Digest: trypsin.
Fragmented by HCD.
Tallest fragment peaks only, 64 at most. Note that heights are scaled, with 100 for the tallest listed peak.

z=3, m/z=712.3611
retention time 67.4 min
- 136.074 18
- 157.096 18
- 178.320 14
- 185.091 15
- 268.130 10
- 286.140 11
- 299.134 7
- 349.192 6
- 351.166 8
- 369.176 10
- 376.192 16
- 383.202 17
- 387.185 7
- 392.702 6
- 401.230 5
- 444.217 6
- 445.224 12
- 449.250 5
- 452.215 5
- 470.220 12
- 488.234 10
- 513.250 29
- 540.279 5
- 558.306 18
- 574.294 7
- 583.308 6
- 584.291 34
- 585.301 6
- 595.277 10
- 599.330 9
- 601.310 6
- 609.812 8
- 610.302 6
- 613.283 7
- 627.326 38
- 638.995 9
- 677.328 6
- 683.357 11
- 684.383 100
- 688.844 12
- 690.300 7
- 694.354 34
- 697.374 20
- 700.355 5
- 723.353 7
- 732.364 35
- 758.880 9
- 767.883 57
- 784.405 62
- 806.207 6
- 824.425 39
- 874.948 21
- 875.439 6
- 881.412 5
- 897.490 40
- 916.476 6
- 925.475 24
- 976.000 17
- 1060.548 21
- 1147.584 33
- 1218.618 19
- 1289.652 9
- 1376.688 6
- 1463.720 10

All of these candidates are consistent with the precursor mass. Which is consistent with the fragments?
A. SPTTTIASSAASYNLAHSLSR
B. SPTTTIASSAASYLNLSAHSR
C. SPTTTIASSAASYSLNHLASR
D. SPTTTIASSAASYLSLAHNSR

Selected: D, SPTTTIASSAASYLSLAHNSR. Matched ions (b and y): 23 for A, 24 for B, 24 for C and 29 for D.

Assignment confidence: 99%
Peak assignments: y3 (376.192) | y4 (513.250) | y5 (584.291) | y6 (697.374) | y6^2 (349.192) | y7 (784.405) | y7^2 (392.702) | y8 (897.490) | y8^2 (449.250) | y9 (1060.548) | y10 (1147.584) | y10^2 (574.294) | y11 (1218.618) | y11^2 (609.812) | y12 (1289.652) | y13 (1376.688) | y13^2 (688.844) | y14 (1463.720) | y14^2 (732.364) | y15^2 (767.883) | y16^2 (824.425) | y17^2 (874.948) | y18^2 (925.475) | y19^2 (976.000) | b2 (185.091) | b3 (286.140) | b4 (387.185) | b5 (488.234) | b6 (601.310) | y14-18^2 (723.353) | y15-18^2 (758.880) | y18-18^2 (916.476) | b3-18 (268.130) | b4-18 (369.176) | b5-18 (470.220) | b6-18 (583.308) | a2 (157.096) | Y immonium (136.074)